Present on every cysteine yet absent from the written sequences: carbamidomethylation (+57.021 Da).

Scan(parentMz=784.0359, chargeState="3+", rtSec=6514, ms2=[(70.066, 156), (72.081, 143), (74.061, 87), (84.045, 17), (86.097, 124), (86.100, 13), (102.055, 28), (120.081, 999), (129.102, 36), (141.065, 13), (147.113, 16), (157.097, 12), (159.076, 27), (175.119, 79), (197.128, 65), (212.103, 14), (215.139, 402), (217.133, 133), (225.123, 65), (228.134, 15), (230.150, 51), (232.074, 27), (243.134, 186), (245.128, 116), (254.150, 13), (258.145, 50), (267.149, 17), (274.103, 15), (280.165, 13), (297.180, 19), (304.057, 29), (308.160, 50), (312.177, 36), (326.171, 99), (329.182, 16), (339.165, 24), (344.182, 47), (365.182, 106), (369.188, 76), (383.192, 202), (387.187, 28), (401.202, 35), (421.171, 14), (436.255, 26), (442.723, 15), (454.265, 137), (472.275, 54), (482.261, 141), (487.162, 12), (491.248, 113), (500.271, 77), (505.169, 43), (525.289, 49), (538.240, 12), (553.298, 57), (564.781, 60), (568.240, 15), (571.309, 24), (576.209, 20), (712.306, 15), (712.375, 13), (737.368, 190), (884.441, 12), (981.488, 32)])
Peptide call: ELTGVACASDAFFPFPDNVHR
ID confidence: high, 99%
Alternatives: none close
Modified residues: only the fixed ones
Calculated monoisotopic mass: 2349.0848 Da
Matched intensity: 84%
Backbone bonds with an ion: 12 of 20
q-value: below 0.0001
Source protein: Bifunctional purine biosynthesis protein ADE16 (ADE16, J9VJP1)
Residues: 543-563
Observed mass: 2349.086 Da
Matched peaks: [(70.066, "imm(P)"), (72.081, "imm(V)"), (74.061, "imm(T)"), (84.045, "imm(E-H2O)"), (86.097, "imm(L/I)"), (102.055, "a1"), (120.081, "imm(F)"), (129.102, "internal-GV-CO"), (141.065, "internal-TG-H2O"), (157.097, "internal-GV"), (159.076, "internal-TG"), (175.119, "y1"), (215.139, "a2"), (217.133, "internal-FP-CO"), (225.123, "b2-H2O"), (228.134, "internal-GVA"), (232.074, "internal-AC"), (243.134, "b2"), (245.128, "internal-FP"), (258.145, "internal-TGV"), (274.103, "internal-ASD"), (312.177, "y2"), (326.171, "b3-H2O"), (329.182, "internal-TGVA"), (344.182, "b3"), (369.188, "y6 2+"), (383.192, "b4-H2O"), (401.202, "b4"), (421.171, "internal-SDAF"), (442.723, "y7 2+"), (472.275, "a5"), (482.261, "b5-H2O"), (491.248, "y8 2+"), (500.271, "b5"), (525.289, "y4"), (553.298, "b6-H2O"), (564.781, "y9 2+"), (571.309, "b6"), (737.368, "y6"), (884.441, "y7"), (981.488, "y8")]

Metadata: Sample origin: Cryptococcus neoformans VNI. Cells were broken by bead beating in lysis buffer and the cytoplasmic extract was cleaned on a concentrator gel. Proteins were reduced, alkylated and digested in-gel with trypsin. Label-free nanoLC-MS/MS was run on an EASY-nLC1000 with a Q Exactive HF. Peptides were generated by digestion with trypsin. Analysis was carried out on Q Exactive HF.